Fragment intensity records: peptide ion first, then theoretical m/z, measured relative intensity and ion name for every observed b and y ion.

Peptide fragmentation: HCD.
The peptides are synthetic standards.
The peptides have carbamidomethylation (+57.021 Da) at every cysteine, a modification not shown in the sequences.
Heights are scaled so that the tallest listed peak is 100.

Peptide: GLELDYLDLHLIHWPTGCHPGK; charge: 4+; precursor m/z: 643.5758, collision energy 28
147.113  18 <y1>
171.113  86 <b2>
300.155  42 <b3>
301.187  18 <y3>
413.239  11 <b4>
427.203  17 <y8(2+)>
520.243  14 <y9(2+)>
627.658  12 <y16(3+)>
682.012  44 <y17(3+)>
701.856  12 <y12(2+)>
720.355  100 <y18(3+)>
758.049  79 <y19(3+)>
770.385  25 <y13(2+)>
801.063  82 <y20(3+)>
853.398  54 <y8>
884.441  31 <y15(2+)>
940.983  17 <y16(2+)>
1032.525  19 <b9>
1080.028  18 <y18(2+)>

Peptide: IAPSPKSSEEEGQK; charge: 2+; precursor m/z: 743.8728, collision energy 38
147.113  27 <y1>
185.128  19 <b2>
332.193  24 <y3>
511.243  18 <y9(2+)>
559.770  68 <y10(2+)>
603.286  35 <y11(2+)>
651.812  40 <y12(2+)>
687.331  23 <y13(2+)>
806.353  22 <y7>
893.385  100 <y8>
1021.480  39 <y9>
1118.532  66 <y10>
1205.564  22 <y11>

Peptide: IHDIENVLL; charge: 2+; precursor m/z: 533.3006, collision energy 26
132.102  25 <y1>
245.186  31 <y2>
251.150  3 <b2>
344.254  1 <y3>
361.677  6 <b6(2+)>
366.177  2 <b3>
411.211  11 <b7(2+)>
467.753  2 <b8(2+)>
479.261  3 <b4>
608.304  3 <b5>
722.347  35 <b6>
821.415  100 <b7>
934.499  11 <b8>

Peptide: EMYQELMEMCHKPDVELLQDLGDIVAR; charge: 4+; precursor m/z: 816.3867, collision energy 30
175.119  6 <y1>
246.156  7 <y2>
261.090  11 <b2>
345.224  16 <y3>
458.309  27 <y4>
552.212  2 <b4>
573.336  19 <y5>
630.357  100 <y6>
681.255  2 <b5>
743.441  28 <y7>
794.339  2 <b6>
805.827  2 <b12(2+)>
858.468  45 <y8>
986.527  24 <y9>
1025.922  2 <b16(2+)>
1082.464  7 <b17(2+)>
1099.611  2 <y10>
1139.007  2 <b18(2+)>
1260.549  12 <b20(2+)>

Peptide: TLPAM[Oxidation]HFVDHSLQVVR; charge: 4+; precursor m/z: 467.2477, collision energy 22
175.119  1 <y1>
215.139  13 <b2>
274.187  1 <y2>
307.703  1 <y5(2+)>
373.256  1 <y3>
400.556  1 <y10(3+)>
419.748  2 <y7(2+)>
477.262  1 <y8(2+)>
495.254  1 <y12(3+)>
501.314  2 <y4>
518.933  2 <y13(3+)>
526.796  1 <y9(2+)>
551.284  100 <y14(3+)>
588.979  1 <y15(3+)>
600.330  1 <y10(2+)>
614.398  1 <y5>
668.860  2 <y11(2+)>
701.430  2 <y6>
742.377  1 <y12(2+)>
777.896  1 <y13(2+)>